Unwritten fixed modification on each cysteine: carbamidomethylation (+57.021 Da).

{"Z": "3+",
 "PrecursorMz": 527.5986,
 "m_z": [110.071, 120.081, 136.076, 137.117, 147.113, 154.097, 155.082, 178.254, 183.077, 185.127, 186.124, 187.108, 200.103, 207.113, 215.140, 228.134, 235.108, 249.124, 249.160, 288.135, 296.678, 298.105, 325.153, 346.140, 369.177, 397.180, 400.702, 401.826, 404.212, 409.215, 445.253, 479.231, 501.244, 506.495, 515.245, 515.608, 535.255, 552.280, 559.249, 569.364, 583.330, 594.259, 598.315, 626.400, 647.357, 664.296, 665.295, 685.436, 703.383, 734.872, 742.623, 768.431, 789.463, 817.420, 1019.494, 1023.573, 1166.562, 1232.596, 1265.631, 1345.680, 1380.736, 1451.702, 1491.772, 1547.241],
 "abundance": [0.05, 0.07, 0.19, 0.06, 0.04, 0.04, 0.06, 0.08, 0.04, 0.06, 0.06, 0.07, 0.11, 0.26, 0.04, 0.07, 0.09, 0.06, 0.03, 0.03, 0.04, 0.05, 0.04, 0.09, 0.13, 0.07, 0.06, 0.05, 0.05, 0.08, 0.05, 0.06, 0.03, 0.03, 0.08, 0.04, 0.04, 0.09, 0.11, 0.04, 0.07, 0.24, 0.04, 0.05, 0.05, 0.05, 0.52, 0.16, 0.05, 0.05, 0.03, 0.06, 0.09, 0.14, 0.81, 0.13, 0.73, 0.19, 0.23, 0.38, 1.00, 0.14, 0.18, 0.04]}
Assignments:
  185.127 y1
  479.231 y3
  594.259 y4
  665.295 y5
  703.383 b6
  817.420 b7
  409.215 b7^2
  1265.631 b11
  400.702 b7-NH3^2
  110.071 immonium H
  136.076 immonium Y
Peptide call: K(+8)HIMGQNVADYMR(+10) (0.99)
Modified residues: a heavy SILAC label on K1 and a heavy SILAC label on R13; Elemental formula: C54[13C]12H107N15[15N]6O19S2; Precursor mass error: +1.4 ppm; Matched intensity: 21%; Protein match: Large ribosomal subunit protein uL18 (RPL5, P46777); Species: Homo sapiens; Precursor neutral mass: 1579.774 Da

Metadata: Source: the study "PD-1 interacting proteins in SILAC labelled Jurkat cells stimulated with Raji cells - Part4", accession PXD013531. Species: Homo sapiens. Conditions of this sample: strain: Jurkat T cells with heavy-labelled Raji B cells; material: PD-1-OST affinity-purified complexes from cell lysate; extract: Strep-Tactin affinity purification. Digestion protease: trypsin. Source instrument: Orbitrap Fusion Lumos. These are deconvoluted peaks, so an ion of higher charge, the precursor included, can appear at its 1+ m/z.